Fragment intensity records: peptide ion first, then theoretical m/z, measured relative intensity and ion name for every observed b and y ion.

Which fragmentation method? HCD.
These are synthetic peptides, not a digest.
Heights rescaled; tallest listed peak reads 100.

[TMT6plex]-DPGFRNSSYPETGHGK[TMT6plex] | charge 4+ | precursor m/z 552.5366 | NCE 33
433.297 -- 100 "y(2)"
345.197 -- 78 "b(1)"
285.682 -- 53 "y(3)^2+"
819.391 -- 33 "b(13)^2+"
621.650 -- 27 "y(15)^3+"
740.357 -- 24 "b(11)^2+"
376.276 -- 19 "y(1)"
545.778 -- 18 "b(8)^2+"
570.356 -- 13 "y(3)"
314.192 -- 12 "y(4)^2+"
790.881 -- 12 "b(12)^2+"
364.716 -- 11 "y(5)^2+"
477.764 -- 11 "y(7)^2+"
728.425 -- 8 "y(5)"
499.271 -- 5 "b(3)"
646.340 -- 5 "b(4)"
954.521 -- 5 "y(7)"
559.296 -- 3 "y(8)^2+"
675.836 -- 3 "b(10)^2+"
857.468 -- 3 "y(6)"
1253.611 -- 3 "b(9)"
401.724 -- 2 "b(5)^2+"
502.262 -- 2 "b(7)^2+"

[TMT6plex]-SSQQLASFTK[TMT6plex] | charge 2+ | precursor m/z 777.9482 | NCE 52
317.202 -- 100 "b(1)"
404.234 -- 83 "b(2)"
532.293 -- 80 "b(3)"
660.351 -- 64 "b(4)"
376.276 -- 21 "y(1)"
477.323 -- 16 "y(2)"
773.435 -- 12 "b(5)"
624.392 -- 4 "y(3)"
711.424 -- 4 "y(4)"
844.473 -- 4 "b(6)"
782.461 -- 2 "y(5)"

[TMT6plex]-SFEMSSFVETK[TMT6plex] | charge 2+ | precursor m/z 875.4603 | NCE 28
477.323 -- 100 "y(2)"
593.313 -- 79 "b(3)"
376.276 -- 71 "y(1)"
606.366 -- 61 "y(3)"
724.354 -- 57 "b(4)"
317.202 -- 53 "b(1)"
1273.597 -- 47 "b(9)"
1026.567 -- 44 "y(7)"
811.386 -- 40 "b(5)"
1157.607 -- 40 "y(8)"
852.503 -- 39 "y(5)"
1144.555 -- 36 "b(8)"
705.434 -- 35 "y(4)"
898.418 -- 33 "b(6)"
939.535 -- 31 "y(6)"
1045.486 -- 31 "b(7)"
464.271 -- 28 "b(2)"
1433.718 -- 18 "y(10)"
1286.650 -- 16 "y(9)"
1374.645 -- 13 "b(10)"

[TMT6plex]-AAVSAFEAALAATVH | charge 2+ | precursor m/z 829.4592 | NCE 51
156.077 -- 100 "y(1)"
629.382 -- 96 "b(5)"
372.244 -- 54 "b(2)"
558.345 -- 50 "b(4)"
776.450 -- 38 "b(6)"
301.207 -- 37 "b(1)"
471.313 -- 37 "b(3)"
905.493 -- 24 "b(7)"
976.530 -- 11 "b(8)"
255.145 -- 8 "y(2)"
1047.567 -- 4 "b(9)"

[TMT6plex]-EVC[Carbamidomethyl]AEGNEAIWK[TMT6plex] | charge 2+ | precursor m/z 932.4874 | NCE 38
359.213 -- 100 "b(1)"
562.355 -- 74 "y(2)"
376.276 -- 72 "y(1)"
458.281 -- 40 "b(2)"
618.312 -- 32 "b(3)"
1189.536 -- 25 "b(9)"
818.392 -- 22 "b(5)"
1118.499 -- 22 "b(8)"
689.349 -- 20 "b(4)"
675.439 -- 19 "y(3)"
746.476 -- 15 "y(4)"
989.456 -- 12 "b(7)"
1046.583 -- 10 "y(7)"
1302.620 -- 10 "b(10)"
875.413 -- 7 "b(6)"
1175.626 -- 4 "y(8)"
1406.694 -- 4 "y(10)"
1246.663 -- 3 "y(9)"
1488.699 -- 2 "b(11)"
1505.762 -- 2 "y(11)"

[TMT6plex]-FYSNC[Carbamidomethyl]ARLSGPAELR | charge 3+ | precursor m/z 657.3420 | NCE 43
288.203 -- 100 "y(2)"
175.119 -- 92 "y(1)"
377.239 -- 30 "b(1)"
729.389 -- 27 "y(7)"
540.302 -- 23 "b(2)"
693.345 -- 22 "b(10)^2+"
627.334 -- 17 "b(3)"
642.357 -- 17 "y(6)"
741.377 -- 17 "b(4)"
842.473 -- 16 "y(8)"
777.390 -- 8 "b(12)^2+"
564.777 -- 7 "b(7)^2+"
585.336 -- 7 "y(5)"
841.912 -- 7 "b(13)^2+"
488.283 -- 5 "y(4)"
901.408 -- 5 "b(5)"
417.246 -- 4 "y(3)"
664.835 -- 4 "b(9)^2+"
741.872 -- 4 "b(11)^2+"
535.309 -- 3 "y(10)^2+"
972.445 -- 3 "b(6)"
293.171 -- 2 "y(5)^2+"
615.325 -- 2 "y(11)^2+"
672.346 -- 2 "y(12)^2+"
715.862 -- 2 "y(13)^2+"
797.394 -- 2 "y(14)^2+"

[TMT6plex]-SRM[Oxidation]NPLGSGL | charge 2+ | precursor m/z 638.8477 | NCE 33
472.763 -- 100 "b(6)^2+"
543.314 -- 75 "y(6)"
544.790 -- 75 "b(8)^2+"
573.300 -- 75 "b(9)^2+"
189.123 -- 50 "y(2)"
501.274 -- 50 "b(7)^2+"
276.155 -- 25 "y(3)"

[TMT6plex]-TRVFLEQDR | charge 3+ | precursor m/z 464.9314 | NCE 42
175.119 -- 100 "y(1)"
244.163 -- 37 "b(2)^2+"
547.247 -- 27 "y(4)"
418.204 -- 25 "y(3)"
488.295 -- 22 "b(6)^2+"
660.331 -- 19 "y(5)"
367.232 -- 17 "b(4)^2+"
423.774 -- 13 "b(5)^2+"
331.218 -- 12 "b(1)"
807.400 -- 12 "y(6)"
609.838 -- 9 "b(8)^2+"
290.146 -- 8 "y(2)"
906.468 -- 6 "y(7)"
293.697 -- 5 "b(3)^2+"
552.324 -- 5 "b(7)^2+"
531.788 -- 2 "y(8)^2+"
487.319 -- 1 "b(2)"
733.456 -- 1 "b(4)"
975.582 -- 1 "b(6)"
1062.569 -- 1 "y(8)"

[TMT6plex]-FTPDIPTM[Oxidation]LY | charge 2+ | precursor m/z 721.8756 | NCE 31
803.450 -- 100 "b(5)"
690.366 -- 74 "b(4)"
640.301 -- 13 "y(5)"
478.286 -- 10 "b(2)"
1001.551 -- 7 "b(7)"
1148.586 -- 6 "b(8)"
295.165 -- 5 "y(2)"
442.201 -- 4 "y(3)"
377.239 -- 3 "b(1)"
182.081 -- 2 "y(1)"

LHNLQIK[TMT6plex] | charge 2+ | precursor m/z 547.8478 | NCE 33
251.150 -- 100 "b(2)"
844.545 -- 83 "y(5)"
376.276 -- 71 "y(1)"
491.306 -- 47 "y(6)^2+"
365.193 -- 45 "b(3)"
489.360 -- 44 "y(2)"
730.502 -- 43 "y(4)"
617.418 -- 37 "y(3)"

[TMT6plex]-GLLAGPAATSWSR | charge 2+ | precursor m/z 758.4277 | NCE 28
584.397 -- 100 "b(4)"
932.458 -- 89 "y(9)"
513.360 -- 87 "b(3)"
400.276 -- 73 "b(2)"
1003.496 -- 68 "y(10)"
1116.580 -- 52 "y(11)"
641.418 -- 42 "b(5)"
875.437 -- 37 "y(8)"
175.119 -- 32 "y(1)"
287.192 -- 27 "b(1)"
880.545 -- 23 "b(8)"
809.508 -- 17 "b(7)"
1068.625 -- 16 "b(10)"
981.593 -- 14 "b(9)"
1341.736 -- 12 "b(12)"
636.310 -- 9 "y(5)"
1229.664 -- 8 "y(12)"
262.151 -- 7 "y(2)"
707.347 -- 6 "y(6)"
778.384 -- 6 "y(7)"

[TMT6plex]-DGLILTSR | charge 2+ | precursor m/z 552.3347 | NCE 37
628.387 -- 100 "b(4)"
759.472 -- 78 "y(7)"
515.303 -- 70 "b(3)"
741.471 -- 55 "b(5)"
175.119 -- 52 "y(1)"
345.197 -- 34 "b(1)"
842.518 -- 16 "b(6)"
402.219 -- 12 "b(2)"
476.283 -- 11 "y(4)"
589.367 -- 11 "y(5)"
262.151 -- 9 "y(2)"
363.199 -- 7 "y(3)"
702.451 -- 5 "y(6)"

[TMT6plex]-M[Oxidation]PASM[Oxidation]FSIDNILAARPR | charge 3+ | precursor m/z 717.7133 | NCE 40
455.783 -- 100 "y(8)^2+"
683.431 -- 63 "y(6)"
570.347 -- 52 "y(5)"
272.172 -- 51 "y(2)"
377.206 -- 46 "b(1)"
175.119 -- 36 "y(1)"
910.558 -- 36 "y(8)"
632.328 -- 24 "b(4)"
1025.585 -- 24 "y(9)"
342.219 -- 21 "y(6)^2+"
545.295 -- 21 "b(3)"
779.363 -- 19 "b(5)"
499.310 -- 18 "y(4)"
686.888 -- 15 "y(12)^2+"
796.515 -- 13 "y(7)"
285.677 -- 11 "y(5)^2+"
513.296 -- 11 "y(9)^2+"
569.838 -- 11 "y(10)^2+"
613.354 -- 10 "y(11)^2+"
1225.701 -- 10 "y(11)"
398.761 -- 9 "y(7)^2+"
428.273 -- 8 "y(3)"
1138.669 -- 8 "y(10)"
887.967 -- 5 "y(16)^2+"
250.159 -- 4 "y(4)^2+"
1013.463 -- 4 "b(7)"
1372.770 -- 4 "y(12)"

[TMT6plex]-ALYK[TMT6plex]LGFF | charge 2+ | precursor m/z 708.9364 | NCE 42
301.207 -- 100 "b(1)"
414.291 -- 84 "b(2)"
577.355 -- 51 "b(3)"
467.810 -- 45 "b(4)^2+"
552.863 -- 26 "b(6)^2+"
524.352 -- 18 "b(5)^2+"
840.518 -- 15 "y(5)"
1003.581 -- 10 "y(6)"
1116.666 -- 8 "y(7)"
626.397 -- 5 "b(7)^2+"
313.155 -- 3 "y(2)"
166.086 -- 2 "y(1)"
934.613 -- 2 "b(4)"